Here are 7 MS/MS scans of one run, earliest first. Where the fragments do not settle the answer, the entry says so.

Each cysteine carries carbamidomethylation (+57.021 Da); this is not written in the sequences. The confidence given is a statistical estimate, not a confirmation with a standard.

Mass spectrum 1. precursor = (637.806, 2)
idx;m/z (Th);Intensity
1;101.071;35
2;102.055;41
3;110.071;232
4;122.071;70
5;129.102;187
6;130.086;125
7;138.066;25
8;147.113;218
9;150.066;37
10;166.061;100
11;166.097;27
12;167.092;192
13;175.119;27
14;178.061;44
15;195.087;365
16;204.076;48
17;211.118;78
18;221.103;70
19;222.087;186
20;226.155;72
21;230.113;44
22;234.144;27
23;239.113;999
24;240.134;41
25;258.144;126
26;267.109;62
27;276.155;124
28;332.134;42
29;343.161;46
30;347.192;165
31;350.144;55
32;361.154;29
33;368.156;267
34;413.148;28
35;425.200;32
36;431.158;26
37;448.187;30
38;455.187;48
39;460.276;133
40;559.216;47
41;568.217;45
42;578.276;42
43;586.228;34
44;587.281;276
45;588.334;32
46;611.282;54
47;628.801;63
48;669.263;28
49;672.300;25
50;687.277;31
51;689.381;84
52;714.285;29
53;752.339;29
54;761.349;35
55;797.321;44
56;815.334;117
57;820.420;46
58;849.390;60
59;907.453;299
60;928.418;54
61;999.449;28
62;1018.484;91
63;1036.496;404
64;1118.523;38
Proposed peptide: THESMTQLAEK
Conf.: 0.99
Mods: none
Chemical formula: C52H87N15O20S
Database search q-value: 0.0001
Source protein: Cytochrome P450, family 2, subfamily P, polypeptide 6 (LOC115591593, A0A671V956)
Location: 89-99
Residues whose order the peaks leave open: none
Peak assignments: 101.07 is immonium Q | 102.06 is immonium E | 110.07 is immonium H | 129.10 is y1-H2O+ | 130.09 is y1-NH3+ | 147.11 is y1+ | 211.12 is a2+ | 221.10 is b2-H2O+ | 230.11 is int(TQ) | 239.11 is b2+ | 258.14 is y2-H2O+ | 267.11 is int(HE) | 276.16 is y2+ | 347.19 is y3+ | 350.14 is b3-H2O+ | 361.15 is int(MTQ) | 368.16 is b3+ | 448.19 is int(SMTQ) | 455.19 is b4+ | 460.28 is y4+ | 568.22 is b5-H2O+ | 578.28 is y10-H2O++ | 586.23 is b5+ | 587.28 is y10++ | 588.33 is y5+ | 628.80 is precursor-H2O++ | 669.26 is b6-H2O+ | 687.28 is b6+ | 689.38 is y6+ | 797.32 is b7-H2O+ | 815.33 is b7+ | 820.42 is y7+ | 907.45 is y8+ | 928.42 is b8+ | 999.45 is b9+ | 1018.48 is y9-H2O+ | 1036.50 is y9+
Apparently also in the isolation window: LNDVAGPKPTAPSSQSESK (3+, m/z 638.33): 234.14 is y2+ | 343.16 is b3+ | 752.34 is y7+ | 849.39 is y8+ | 1118.52 is y11+

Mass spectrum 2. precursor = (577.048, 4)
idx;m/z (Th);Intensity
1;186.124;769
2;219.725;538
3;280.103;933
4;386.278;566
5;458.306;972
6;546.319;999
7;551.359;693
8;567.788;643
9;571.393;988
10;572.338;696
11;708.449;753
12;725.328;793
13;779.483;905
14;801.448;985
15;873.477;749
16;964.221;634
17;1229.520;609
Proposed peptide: QAIEHYQSEQPGSAAHLALVR
Conf.: 0.90
Mods: none
Chemical formula: C100H157N31O32
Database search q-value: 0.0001
Source protein: Signal recognition particle subunit SRP72 (SRP72, A0A671UWD8)
Location: 427-447
Residues whose order the peaks leave open: Q1-Q10, P11-A14, A18-R21
Peak assignments: 458.31 is y4+ | 546.32 is y11++ | 571.39 is y5+ | 708.45 is y6+ | 725.33 is b6-NH3+ | 779.48 is y7+

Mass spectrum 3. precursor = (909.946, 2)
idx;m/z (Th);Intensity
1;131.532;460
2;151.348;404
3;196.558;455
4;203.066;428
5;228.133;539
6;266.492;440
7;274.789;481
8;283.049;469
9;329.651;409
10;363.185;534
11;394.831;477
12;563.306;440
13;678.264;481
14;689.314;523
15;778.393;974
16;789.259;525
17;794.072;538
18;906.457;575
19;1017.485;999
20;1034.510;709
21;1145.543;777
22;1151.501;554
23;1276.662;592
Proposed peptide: SDLNNLQQQSQSLSEK
Conf.: 0.90
Mods: none
Chemical formula: C73H123N23O31
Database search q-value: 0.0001
Source protein: Early endosome antigen 1 (EEA1, A0A671X967)
Location: 284-299
Residues whose order the peaks leave open: S1-D2, L3-Q7, S10-Q11, S12-L13, S14-K16
Peak assignments: 203.07 is b2+ | 228.13 is int(LN) | 363.19 is y3+ | 563.31 is y5+ | 778.39 is y7+ | 906.46 is y8+ | 1017.49 is y9-NH3+ | 1034.51 is y9+ | 1145.54 is y10-NH3+

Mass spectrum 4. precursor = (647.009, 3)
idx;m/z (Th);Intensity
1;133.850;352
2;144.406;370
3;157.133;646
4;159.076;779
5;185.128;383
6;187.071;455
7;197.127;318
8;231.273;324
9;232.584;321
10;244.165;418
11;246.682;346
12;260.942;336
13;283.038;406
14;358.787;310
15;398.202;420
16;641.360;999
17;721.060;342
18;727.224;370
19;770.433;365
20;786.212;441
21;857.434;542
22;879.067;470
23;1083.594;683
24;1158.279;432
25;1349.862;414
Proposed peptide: DAGQGQLSVLITDPDGKPK
Conf.: 0.90
Mods: none
Chemical formula: C83H139N23O30
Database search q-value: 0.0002
Source protein: Filamin B (FLNB, A0A671XTP3)
Location: 1552-1570
Residues whose order the peaks leave open: D1-A2, G3-V9, T12-D13, P14-K17, P18-K19
Peak assignments: 159.08 is a2+ | 187.07 is b2+ | 244.17 is y2+ | 398.20 is int(PDGK) | 641.36 is y6+ | 857.43 is y8+ | 1083.59 is y10+

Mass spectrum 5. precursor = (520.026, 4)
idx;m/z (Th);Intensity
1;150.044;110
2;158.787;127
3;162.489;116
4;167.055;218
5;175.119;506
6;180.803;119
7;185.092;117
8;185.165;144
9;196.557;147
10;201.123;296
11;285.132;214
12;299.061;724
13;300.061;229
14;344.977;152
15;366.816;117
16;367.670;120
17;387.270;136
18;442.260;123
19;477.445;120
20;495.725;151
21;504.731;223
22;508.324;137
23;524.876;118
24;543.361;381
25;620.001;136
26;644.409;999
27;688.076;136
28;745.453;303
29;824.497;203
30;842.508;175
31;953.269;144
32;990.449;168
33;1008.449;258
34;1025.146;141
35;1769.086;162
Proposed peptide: EHHQTFLDLNPTTGVIVR
Conf.: 0.90
Mods: none
Chemical formula: C92H145N27O28
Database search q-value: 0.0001
Source protein: Lysosome membrane protein 2-like (LOC115592573, A0A671V3F1)
Location: 366-383
Residues whose order the peaks leave open: E1-D8, L9-N10, G14-V15, I16-V17
Peak assignments: 175.12 is y1+ | 387.27 is y3+ | 495.73 is b8-H2O++ | 504.73 is b8++ | 543.36 is y5+ | 644.41 is y6+ | 745.45 is y7+ | 824.50 is y8-H2O+ | 842.51 is y8+ | 990.45 is b8-H2O+ | 1008.45 is b8+

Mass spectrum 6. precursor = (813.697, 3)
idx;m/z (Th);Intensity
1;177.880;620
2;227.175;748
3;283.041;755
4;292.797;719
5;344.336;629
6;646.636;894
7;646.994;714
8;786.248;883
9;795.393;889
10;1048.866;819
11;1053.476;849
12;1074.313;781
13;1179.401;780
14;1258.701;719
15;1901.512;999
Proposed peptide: LLEQWEEDDDIEEGDLPEHK
Conf.: 0.60
Peak assignments: 227.18 is b2+ | 795.39 is y7+ | 1053.48 is y9+

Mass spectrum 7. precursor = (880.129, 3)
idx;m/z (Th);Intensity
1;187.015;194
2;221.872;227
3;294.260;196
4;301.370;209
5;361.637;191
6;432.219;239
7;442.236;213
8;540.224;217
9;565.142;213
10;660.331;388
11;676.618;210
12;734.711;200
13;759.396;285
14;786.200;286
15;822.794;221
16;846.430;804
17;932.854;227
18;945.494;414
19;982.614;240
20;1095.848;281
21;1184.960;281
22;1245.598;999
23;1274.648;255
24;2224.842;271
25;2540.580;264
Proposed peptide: AVENINSTIAPALVGQDVSVVEQER
Conf.: 0.90
Mods: none
Chemical formula: C112H188N32O41
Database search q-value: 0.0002
Source protein: phosphopyruvate hydratase (eno1b, A0A671XLB5)
Location: 114-138
Residues whose order the peaks leave open: A1-V14, G15-D17, V21-E22, Q23-R25
Peak assignments: 432.22 is y3+ | 660.33 is y5+ | 759.40 is y6+ | 846.43 is y7+ | 945.49 is y8+ | 1245.60 is y11+

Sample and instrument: Taxon: Sparus aurata. Experimental condition: material: liver; trial: overcrowding; time: 54 days. Peptides were produced with trypsin as the protease. Acquired on Q Exactive.